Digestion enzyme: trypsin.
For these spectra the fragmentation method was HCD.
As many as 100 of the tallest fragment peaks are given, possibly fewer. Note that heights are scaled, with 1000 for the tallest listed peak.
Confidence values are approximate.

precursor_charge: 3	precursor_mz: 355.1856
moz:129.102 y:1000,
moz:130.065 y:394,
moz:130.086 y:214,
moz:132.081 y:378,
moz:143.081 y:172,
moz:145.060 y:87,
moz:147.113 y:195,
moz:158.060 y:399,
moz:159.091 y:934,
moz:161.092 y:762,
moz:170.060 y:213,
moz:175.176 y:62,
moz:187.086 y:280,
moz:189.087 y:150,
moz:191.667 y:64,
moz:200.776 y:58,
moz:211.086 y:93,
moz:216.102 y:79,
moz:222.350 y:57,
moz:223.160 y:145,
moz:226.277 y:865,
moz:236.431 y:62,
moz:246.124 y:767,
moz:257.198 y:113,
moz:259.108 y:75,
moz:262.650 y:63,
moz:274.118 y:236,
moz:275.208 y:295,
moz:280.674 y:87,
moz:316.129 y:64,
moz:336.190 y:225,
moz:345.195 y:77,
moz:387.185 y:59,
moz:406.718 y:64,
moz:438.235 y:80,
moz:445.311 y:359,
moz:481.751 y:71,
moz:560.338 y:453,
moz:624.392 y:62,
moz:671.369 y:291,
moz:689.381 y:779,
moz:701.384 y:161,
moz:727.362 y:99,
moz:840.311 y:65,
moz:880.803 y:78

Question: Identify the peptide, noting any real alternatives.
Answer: {"TSWEDGLKK": "99%"}

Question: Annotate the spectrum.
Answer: 129.10 [y1-H2O], 130.09 [y1-NH3], 147.11 [y1], 159.09 [immonium W], 161.09 [a2], 189.09 [b2], 223.16 [y4 2+], 246.12 [internal SW-CO], 257.20 [y2-H2O], 274.12 [internal SW], 275.21 [y2], 280.67 [y5 2+], 316.13 [internal WE], 336.19 [y6-H2O 2+], 345.20 [y6 2+], 438.24 [y7 2+], 445.31 [y4], 481.75 [y8 2+], 560.34 [y5], 671.37 [y6-H2O], 689.38 [y6]